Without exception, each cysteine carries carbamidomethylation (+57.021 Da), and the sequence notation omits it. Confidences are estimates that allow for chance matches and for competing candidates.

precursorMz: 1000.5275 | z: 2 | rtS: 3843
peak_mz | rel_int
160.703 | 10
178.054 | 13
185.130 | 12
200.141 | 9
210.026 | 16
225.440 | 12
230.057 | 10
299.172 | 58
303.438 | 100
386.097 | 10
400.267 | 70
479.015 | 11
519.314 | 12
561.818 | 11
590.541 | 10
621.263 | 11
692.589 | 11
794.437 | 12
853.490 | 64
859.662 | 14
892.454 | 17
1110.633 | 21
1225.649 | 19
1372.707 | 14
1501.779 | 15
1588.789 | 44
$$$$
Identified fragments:
| m/z | ion |
|---|---|
| 400.267 | y3+ |
| 853.490 | y8+ |
| 1110.633 | y11+ |
| 1225.649 | y12+ |
| 1372.707 | y13+ |
| 1501.779 | y14+ |
| 1588.789 | y15+ |
| 185.130 | b2+ |
| 299.172 | b3+ |
Leading candidate: ALNISEFDSGLPAIGDPKR
Chance of being right: 99%
Modifications: none | Elemental formula: C88H142N24O29 | Calculated monoisotopic mass: 1999.0375 Da | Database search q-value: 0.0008 | Protein match: ATP-dependent RNA helicase (Dvir\GJ19298, B4M1G4) | Position in protein: 892-910 | Precursor neutral mass: 1999.040 Da | Residues the ladder does not order: A1-L2, S9-L11, P12-D16, P17-R19

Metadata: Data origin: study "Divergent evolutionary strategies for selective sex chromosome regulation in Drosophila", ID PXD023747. The analysed material came from Drosophila virilis. Recorded for this sample: treatment: FLAG pull-down of MSL2vir-FLAG; extract: anti-FLAG affinity purification, on-bead tryptic digest. Enzyme used for proteolysis: trypsin. Fragment spectra were generated by HCD and measured on Q Exactive HF.